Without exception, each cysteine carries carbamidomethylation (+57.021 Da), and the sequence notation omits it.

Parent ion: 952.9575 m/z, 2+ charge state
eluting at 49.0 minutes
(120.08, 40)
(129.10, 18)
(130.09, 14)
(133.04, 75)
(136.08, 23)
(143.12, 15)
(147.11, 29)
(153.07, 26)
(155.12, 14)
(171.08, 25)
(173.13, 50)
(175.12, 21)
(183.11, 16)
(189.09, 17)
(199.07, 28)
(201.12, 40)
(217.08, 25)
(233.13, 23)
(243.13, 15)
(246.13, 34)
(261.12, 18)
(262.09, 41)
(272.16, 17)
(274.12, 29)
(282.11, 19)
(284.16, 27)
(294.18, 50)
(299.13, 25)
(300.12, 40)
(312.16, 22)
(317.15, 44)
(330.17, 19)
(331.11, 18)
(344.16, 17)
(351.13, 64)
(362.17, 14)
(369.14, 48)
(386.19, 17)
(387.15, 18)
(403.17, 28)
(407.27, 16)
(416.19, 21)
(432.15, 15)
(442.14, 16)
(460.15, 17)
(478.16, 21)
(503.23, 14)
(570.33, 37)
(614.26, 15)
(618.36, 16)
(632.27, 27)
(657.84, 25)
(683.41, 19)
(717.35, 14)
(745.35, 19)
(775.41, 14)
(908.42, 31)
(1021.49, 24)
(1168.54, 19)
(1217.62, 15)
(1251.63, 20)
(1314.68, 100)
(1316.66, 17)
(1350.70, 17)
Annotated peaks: 120.08 is imm F, 129.10 is y1-H2O, 130.09 is y1-NH3, 133.04 is imm C(cam), 136.08 is imm Y, 147.11 is y1, 189.09 is a2, 199.07 is b2-H2O, 217.08 is b2, 294.18 is y2, 300.12 is b3-H2O, 312.16 is int(SEI-H2O), 330.17 is int(SEI), 407.27 is y3, 416.19 is int(PGFN), 460.15 is b4-H2O, 478.16 is b4, 503.23 is int(PGFNS), 570.33 is y4, 632.27 is int(PGFNSE), 657.84 is y11++, 683.41 is y5, 1217.62 is y10, 1314.68 is y11
Possible identities:
1. ESTCLPGFNSEIYIFK | 99%
PTMs: only the fixed ones
Elemental formula: C87H129N19O27S
Error: -1.1 ppm
Matched intensity: 43%
Backbone bonds with an ion: 9 of 15
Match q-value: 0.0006
Precursor neutral mass: 1903.900 Da
Peptide ends: one end was not made by the enzyme
Residues the ladder does not order: E1-S2, T3-C4, G7-E11

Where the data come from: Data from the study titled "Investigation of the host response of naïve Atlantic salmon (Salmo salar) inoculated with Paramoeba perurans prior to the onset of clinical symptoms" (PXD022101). Species of origin: Salmo salar. Sample conditions: material: blood serum. Enzyme: trypsin. The instrument in this experiment was Q Exactive; ions were fragmented by HCD.